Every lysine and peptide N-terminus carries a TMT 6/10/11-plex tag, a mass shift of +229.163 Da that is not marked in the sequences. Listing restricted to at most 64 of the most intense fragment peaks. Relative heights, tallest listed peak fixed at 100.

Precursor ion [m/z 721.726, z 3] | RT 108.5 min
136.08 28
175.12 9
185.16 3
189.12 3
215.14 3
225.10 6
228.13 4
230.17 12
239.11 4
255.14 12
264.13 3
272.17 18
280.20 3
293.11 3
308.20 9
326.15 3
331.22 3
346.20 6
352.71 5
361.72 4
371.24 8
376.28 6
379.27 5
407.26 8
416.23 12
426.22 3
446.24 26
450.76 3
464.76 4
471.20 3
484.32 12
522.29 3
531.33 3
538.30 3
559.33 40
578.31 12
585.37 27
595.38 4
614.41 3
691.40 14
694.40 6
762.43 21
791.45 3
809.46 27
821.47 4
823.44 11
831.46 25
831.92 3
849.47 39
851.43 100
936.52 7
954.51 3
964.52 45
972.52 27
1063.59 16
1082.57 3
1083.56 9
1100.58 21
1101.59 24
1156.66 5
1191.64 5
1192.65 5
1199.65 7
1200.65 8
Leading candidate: TDLYELVQYSHTIVPR [confident, 99%]
Modified residues: only the fixed ones
Chemical formula: C96[13C]4H156N23[15N]O29
Theoretical neutral mass: 2162.1575 Da
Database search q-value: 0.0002
Measured neutral mass: 2162.156 Da
Ions assigned: 136.08 = imm. Y; 175.12 = y1; 215.14 = int TI; 225.10 = int SH; 228.13 = int VQ; 230.17 = whole tag; 239.11 = int HT; 255.14 = y2-NH3; 272.17 = y2; 293.11 = int YE; 326.15 = int SHT; 331.22 = b1; 352.71 = y6-H2O(2+); 361.72 = y6(2+); 371.24 = y3; 446.24 = b2; 484.32 = y4; 531.33 = a3; 559.33 = b3; 585.37 = y5; 791.45 = y7-H2O; 809.46 = y7; 823.44 = a5; 851.43 = b5; 936.52 = a6; 954.51 = y8-H2O; 964.52 = b6; 972.52 = y8; 1063.59 = b7; 1082.57 = y9-H2O; 1083.56 = y9-NH3; 1100.58 = y9; 1101.59 = y9 iso1; 1191.64 = b8; 1192.65 = b8 iso1; 1199.65 = y10; 1200.65 = y10 iso1

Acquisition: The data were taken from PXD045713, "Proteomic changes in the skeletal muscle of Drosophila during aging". The sample analysed here came from Drosophila melanogaster. The sample: run type: fraction series; strain: w1118; material: thorax (skeletal muscle), male; mixed conditions: age 1 week and 8 weeks; fraction: 1. enzyme=trypsin. How were the spectra acquired? On Orbitrap Fusion, using HCD.